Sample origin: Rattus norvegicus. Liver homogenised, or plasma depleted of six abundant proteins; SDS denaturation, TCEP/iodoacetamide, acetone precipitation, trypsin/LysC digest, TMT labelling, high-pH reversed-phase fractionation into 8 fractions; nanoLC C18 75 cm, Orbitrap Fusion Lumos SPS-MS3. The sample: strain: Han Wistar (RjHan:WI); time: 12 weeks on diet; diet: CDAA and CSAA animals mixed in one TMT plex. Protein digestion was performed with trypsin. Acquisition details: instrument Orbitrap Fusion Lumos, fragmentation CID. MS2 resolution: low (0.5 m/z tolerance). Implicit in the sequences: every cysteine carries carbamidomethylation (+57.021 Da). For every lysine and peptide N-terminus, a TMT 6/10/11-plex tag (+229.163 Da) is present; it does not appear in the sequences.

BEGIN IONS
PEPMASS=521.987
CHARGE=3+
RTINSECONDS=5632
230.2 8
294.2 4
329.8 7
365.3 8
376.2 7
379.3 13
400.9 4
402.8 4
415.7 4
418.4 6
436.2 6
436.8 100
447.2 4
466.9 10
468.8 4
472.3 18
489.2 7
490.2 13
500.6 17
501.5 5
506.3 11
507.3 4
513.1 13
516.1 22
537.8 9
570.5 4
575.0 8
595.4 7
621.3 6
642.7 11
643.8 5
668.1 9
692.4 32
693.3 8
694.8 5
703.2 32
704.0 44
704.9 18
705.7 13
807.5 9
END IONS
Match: KAVDAMNK
Chance of being right: 0.99
Alternatives: none close
Chemical formula: C60[13C]12H125N14[15N]3O18S; Theoretical neutral mass: 1562.9423 Da; Share of listed intensity explained: 49%; Bond coverage: 7 of 7; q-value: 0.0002; Measured neutral mass: 1562.939 Da; Stretches of unproven order: none
Matched peaks: {"b1++": 294.2, "b2++": 329.8, "y1": 376.2, "b3++": 379.3, "b4++": 436.8, "b5++ or y2-H2O": 472.3, "y7++": 489.2, "y2": 490.2, "precursor-H2O+++": 516.1, "b6++": 537.8, "y3": 621.3, "y4": 692.4, "y4 iso1": 693.3, "y5": 807.5}